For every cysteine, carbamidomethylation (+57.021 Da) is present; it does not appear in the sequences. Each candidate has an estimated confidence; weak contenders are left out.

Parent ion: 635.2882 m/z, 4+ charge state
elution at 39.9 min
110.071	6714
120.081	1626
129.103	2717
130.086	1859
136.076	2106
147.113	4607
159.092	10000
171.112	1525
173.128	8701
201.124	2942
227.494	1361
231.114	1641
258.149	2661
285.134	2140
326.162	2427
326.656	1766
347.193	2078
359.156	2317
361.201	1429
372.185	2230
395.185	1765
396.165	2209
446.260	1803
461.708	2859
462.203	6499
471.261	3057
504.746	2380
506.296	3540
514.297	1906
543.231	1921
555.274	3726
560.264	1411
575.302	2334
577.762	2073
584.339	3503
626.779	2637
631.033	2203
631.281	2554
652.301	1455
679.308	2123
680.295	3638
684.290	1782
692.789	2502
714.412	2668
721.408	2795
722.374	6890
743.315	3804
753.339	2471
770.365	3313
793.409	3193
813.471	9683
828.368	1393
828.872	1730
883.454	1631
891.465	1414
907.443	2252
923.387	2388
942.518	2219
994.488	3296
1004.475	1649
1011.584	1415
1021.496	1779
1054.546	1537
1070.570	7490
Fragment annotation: y1 (147.113), y4 (372.185), y5 (471.261), y6 (584.339), y7 (721.408), y7(2+) (361.201), y10 (994.488), y11(2+) (577.762), y13(2+) (692.789), y14(2+) (743.315), y16(2+) (828.368), b4 (560.264), b11(3+) (462.203), y1-H2O (129.103), y1-NH3 (130.086), y2-NH3 (201.124), y3-NH3 (258.149), b3-H2O (395.185), b3-NH3 (396.165), b4-NH3 (543.231), b5-H2O (679.308), b5-NH3 (680.295), b7-NH3 (923.387), b7-H2O(2+) (461.708), b10-NH3(2+) (626.779), b11-NH3(2+) (684.290), p-NH3(4+) (631.033), int. GI (171.112), int. FH (285.134), immonium H (110.071), immonium F (120.081), immonium W (159.092), p-NH3(4+) iso1 (631.281), y16(2+) iso1 (828.872)
Candidate: QFHFHWGITDDCGSEHLVD[Dehydrated]GAK (85%)
Modified residues: dehydration on D19; Theoretical neutral mass: 2537.1182 Da; Mass error: +2.1 ppm; Backbone bonds with an ion: 11 of 21; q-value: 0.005; Precursor neutral mass: 2537.124 Da

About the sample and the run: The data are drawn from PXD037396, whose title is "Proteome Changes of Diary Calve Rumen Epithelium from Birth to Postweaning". This one is from Bos taurus. The sample: strain: Holstein; material: rumen epithelium. Proteolysis: trypsin. The mass spectrometer used was Q Exactive HF, with HCD as the fragmentation method.